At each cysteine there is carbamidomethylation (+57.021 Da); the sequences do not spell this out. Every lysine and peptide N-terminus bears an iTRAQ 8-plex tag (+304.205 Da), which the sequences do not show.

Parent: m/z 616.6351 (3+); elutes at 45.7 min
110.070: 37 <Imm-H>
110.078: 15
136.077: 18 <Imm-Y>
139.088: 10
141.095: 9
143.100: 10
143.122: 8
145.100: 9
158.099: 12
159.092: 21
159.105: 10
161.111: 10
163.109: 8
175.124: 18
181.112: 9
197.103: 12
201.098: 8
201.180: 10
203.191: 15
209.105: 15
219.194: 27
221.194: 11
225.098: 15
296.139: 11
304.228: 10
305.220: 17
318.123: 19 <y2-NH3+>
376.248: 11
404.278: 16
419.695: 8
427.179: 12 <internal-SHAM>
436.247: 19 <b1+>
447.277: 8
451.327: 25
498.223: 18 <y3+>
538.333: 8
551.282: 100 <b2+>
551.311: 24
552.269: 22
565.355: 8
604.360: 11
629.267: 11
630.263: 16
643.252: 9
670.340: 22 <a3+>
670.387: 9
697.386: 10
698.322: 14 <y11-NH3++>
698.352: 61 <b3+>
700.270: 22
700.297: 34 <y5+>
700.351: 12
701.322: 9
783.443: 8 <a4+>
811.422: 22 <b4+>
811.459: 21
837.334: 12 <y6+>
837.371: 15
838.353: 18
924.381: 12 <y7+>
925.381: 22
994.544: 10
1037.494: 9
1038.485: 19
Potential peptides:
* MDFILSHAMYCR - 99%
PTMs: only the fixed ones | Mass error: -0.0 ppm | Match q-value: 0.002 | Protein's organism: Felis catus

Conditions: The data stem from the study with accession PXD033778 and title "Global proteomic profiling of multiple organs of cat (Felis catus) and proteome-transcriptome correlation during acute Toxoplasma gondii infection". Sample species: Felis catus. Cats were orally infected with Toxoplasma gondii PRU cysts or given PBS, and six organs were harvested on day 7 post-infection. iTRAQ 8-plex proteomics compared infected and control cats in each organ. Sample details: time: 7 days post-infection. The protein sample was treated with trypsin for digestion. Run on TripleTOF 5600.